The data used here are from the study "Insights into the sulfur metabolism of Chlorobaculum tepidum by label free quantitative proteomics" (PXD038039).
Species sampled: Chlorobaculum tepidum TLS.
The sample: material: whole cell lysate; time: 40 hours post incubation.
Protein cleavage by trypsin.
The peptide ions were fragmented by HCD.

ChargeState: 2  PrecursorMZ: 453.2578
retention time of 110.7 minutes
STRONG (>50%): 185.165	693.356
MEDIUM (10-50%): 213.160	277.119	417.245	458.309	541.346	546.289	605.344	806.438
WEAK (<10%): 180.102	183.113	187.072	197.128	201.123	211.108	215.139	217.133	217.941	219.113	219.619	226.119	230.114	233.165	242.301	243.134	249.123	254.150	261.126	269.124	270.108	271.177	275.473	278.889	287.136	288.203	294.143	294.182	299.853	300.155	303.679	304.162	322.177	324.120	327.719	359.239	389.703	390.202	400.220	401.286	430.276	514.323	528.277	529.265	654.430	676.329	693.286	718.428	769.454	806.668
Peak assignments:
304.162: y2 +ER
417.245: y3 +L
546.289: y4 +E
693.356: y5 +F
806.438: y6 +L
213.160: b2 +VL
287.136: y2-17
400.220: y3-17
528.277: y4-18
529.265: y4-17
676.329: y5-17
185.165: a2
215.139: int(EL-28)
243.134: int(EL)
249.123: int(FE-28)
277.119: int(FE)
390.202: int(LFE)
Best match: VLFELER (prob. 0.99)
Modified residues: none; Elemental formula: C42H68N10O12; Explained intensity: 62%; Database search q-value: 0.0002; From protein: HD/PDEase domain-containing protein (CT1906, Q8KB83); Protein's organism: Chlorobaculum tepidum; Precursor neutral mass: 904.501 Da; Stretches of unproven order: E6-R7
Probable co-eluting peptide: ADLM[Oxidation]GIIR, charge 2, m/z 452.75; its peaks: b2 187.072, y2 288.203, b3 300.155, y3 401.286, y4 458.309, y5 605.344, y6 718.428